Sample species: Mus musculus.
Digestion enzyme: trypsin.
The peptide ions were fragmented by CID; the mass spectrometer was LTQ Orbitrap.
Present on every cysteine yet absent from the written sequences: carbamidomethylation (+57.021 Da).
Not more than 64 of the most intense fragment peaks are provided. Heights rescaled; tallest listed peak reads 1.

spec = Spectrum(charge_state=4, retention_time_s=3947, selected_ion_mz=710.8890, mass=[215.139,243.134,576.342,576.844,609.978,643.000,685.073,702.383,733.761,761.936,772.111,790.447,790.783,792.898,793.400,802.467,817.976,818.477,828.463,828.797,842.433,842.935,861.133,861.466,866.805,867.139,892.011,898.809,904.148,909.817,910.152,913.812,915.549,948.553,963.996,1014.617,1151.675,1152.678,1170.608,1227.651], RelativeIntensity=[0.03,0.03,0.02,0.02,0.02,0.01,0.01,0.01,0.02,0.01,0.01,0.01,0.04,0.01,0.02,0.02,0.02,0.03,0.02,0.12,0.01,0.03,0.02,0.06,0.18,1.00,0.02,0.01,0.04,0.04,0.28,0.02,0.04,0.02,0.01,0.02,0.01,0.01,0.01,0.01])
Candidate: IEDNGNFRLFLEQIHVLENSLVLK
Confidence: 0.90
Mods: none | Formula: C129H206N34O38 | Precursor error: +1.3 ppm | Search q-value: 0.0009 | Measured neutral mass: 2839.527 Da | Stretches of unproven order: G5-F10, L11-I14, E18-L23
Matched peaks: 215.139: a2 | 243.134: b2 | 576.342: y10^2 | 576.844: y10^2 13C | 790.447: y20^3 | 802.467: y7 | 817.976: y14^2 | 818.477: y14^2 13C | 828.463: y21^3 | 866.805: y22^3 | 898.809: b23^3 | 909.817: y23^3 | 915.549: y8 | 1014.617: y9 | 1151.675: y10 | 1152.678: y10 13C